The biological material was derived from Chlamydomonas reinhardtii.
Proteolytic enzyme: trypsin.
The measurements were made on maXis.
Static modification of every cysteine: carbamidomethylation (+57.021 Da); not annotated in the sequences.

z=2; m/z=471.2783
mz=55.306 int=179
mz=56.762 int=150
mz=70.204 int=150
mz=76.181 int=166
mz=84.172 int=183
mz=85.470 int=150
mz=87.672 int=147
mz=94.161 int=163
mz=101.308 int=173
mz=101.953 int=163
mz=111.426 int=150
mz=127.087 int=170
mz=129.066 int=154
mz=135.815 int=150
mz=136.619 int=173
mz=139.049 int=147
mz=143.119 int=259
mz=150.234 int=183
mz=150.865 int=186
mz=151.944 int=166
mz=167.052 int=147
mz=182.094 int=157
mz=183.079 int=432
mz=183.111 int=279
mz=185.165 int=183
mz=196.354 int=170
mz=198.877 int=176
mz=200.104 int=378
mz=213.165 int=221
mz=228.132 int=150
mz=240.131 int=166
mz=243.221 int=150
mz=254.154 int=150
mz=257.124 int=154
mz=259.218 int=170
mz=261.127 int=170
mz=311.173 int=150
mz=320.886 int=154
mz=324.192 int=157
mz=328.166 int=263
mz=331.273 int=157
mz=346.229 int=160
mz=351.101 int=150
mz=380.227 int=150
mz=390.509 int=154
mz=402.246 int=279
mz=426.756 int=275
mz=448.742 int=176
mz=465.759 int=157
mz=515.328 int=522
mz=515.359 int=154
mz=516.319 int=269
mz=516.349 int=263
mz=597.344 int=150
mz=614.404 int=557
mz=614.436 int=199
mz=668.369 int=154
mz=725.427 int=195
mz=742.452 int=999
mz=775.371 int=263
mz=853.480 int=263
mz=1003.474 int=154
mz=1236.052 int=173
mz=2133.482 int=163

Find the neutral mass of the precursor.
Mass (neutral) 940.542 Da, computed as (m/z − 1.00728) × 2.

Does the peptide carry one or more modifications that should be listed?
No, none to report.

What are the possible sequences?
* AQQVLGAVR 99%

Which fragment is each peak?
b(2)-H2O = 182.094 | b(2)-NH3 = 183.079 | b(2) = 200.104 | b(3) = 328.166 | y(4) = 402.246 | y(5) = 515.328 | b(6) = 597.344 | y(6) = 614.404 | b(7) = 668.369 | y(7)-NH3 = 725.427 | y(7) = 742.452 | y(8)-NH3 = 853.480

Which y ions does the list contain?
y4, y5, y6 and y7.